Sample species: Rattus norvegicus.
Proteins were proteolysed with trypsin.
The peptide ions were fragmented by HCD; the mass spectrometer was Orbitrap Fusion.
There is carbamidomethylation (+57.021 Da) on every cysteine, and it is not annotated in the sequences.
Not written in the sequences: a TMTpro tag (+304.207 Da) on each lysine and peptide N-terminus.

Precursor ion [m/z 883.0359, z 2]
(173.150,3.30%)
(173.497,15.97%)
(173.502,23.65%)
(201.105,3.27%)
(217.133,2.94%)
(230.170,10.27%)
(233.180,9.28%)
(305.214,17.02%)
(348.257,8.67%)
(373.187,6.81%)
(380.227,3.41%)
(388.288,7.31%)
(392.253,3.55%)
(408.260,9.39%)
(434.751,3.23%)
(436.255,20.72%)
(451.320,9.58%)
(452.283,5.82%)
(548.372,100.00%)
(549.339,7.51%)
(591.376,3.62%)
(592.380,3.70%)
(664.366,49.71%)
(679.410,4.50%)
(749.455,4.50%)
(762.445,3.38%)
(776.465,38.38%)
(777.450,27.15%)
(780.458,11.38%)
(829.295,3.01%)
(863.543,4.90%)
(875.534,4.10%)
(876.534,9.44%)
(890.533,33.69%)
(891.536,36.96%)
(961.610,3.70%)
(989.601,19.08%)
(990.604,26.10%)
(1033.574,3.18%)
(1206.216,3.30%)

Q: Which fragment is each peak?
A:
m/z 305.214: whole tag
m/z 408.260: a1
m/z 436.255: b1
m/z 451.320: y1
m/z 548.372: y2
m/z 549.339: b2
m/z 664.366: b3
m/z 679.410: y3
m/z 749.455: a4
m/z 776.465: y4
m/z 777.450: b4
m/z 875.534: y5
m/z 890.533: b5
m/z 891.536: b5 iso1
m/z 961.610: a6
m/z 989.601: b6

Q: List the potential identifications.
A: MLDLLVPMPK
Confidence: 99%

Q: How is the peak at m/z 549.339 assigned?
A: The peak at m/z 549.339 is assigned to b2, which represents the first 2 residues (ML), charge 1+.

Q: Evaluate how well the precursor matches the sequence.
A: The calculated m/z equals 883.0342; accordingly, the error equals +1.9 ppm.

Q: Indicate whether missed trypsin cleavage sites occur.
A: The peptide contains none.

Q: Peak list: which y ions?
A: y1, y2, y3, y4 and y5.